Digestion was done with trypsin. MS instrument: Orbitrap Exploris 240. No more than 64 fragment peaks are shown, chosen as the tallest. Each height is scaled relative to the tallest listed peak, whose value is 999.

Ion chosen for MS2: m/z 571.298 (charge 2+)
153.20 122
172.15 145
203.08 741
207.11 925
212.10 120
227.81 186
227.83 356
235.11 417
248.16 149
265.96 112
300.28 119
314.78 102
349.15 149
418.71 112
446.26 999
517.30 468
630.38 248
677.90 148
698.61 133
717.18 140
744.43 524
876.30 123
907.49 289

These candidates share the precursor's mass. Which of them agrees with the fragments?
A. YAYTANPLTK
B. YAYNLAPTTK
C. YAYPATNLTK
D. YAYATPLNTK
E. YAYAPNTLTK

Answer B: YAYNLAPTTK. Count the b and y ions that match: 4 for A, 7 for B, 4 for C, 4 for D and 4 for E.

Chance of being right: 0.99
Matched peaks: 207.11 -> a_2; 235.11 -> b_2; 248.16 -> y_2; 349.15 -> internal AYN; 446.26 -> y_4; 517.30 -> y_5; 630.38 -> y_6; 744.43 -> y_7; 907.49 -> y_8